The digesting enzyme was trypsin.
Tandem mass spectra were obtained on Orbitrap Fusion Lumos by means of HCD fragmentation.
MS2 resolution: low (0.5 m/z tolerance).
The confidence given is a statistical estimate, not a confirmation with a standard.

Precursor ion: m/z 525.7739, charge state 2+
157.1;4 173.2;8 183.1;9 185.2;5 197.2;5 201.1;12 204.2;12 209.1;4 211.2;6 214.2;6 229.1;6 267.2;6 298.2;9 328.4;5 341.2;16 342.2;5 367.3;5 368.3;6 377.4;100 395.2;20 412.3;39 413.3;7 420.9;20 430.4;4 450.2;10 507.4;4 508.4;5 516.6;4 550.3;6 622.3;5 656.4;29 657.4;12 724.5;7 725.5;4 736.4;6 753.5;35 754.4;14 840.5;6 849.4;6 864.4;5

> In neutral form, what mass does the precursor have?
Subtract 1.00728 from the m/z and multiply the result by 2: 1049.533 Da.

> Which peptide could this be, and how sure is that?
(pyro)-QVSPMIAHGK 0.99

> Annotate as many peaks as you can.
204.2 y2
341.2 y3
412.3 y4
656.4 y6
753.5 y7
377.4 y7(2+)
840.5 y8
420.9 y8(2+)
211.2 b2
298.2 b3
395.2 b4
507.4 y5-H2O
736.4 y7-NH3
622.3 b6-NH3
183.1 a2
367.3 a4
413.3 y4 isotope
657.4 y6 isotope
754.4 y7 isotope

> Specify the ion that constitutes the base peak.
The peak at m/z 377.4 is the ion y7(2+), which here means the last 7 residues (PMIAHGK), charge 2+.

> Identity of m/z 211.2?
Ion b2 is the peak at m/z 211.2: the first 2 residues (QV), charge 1+.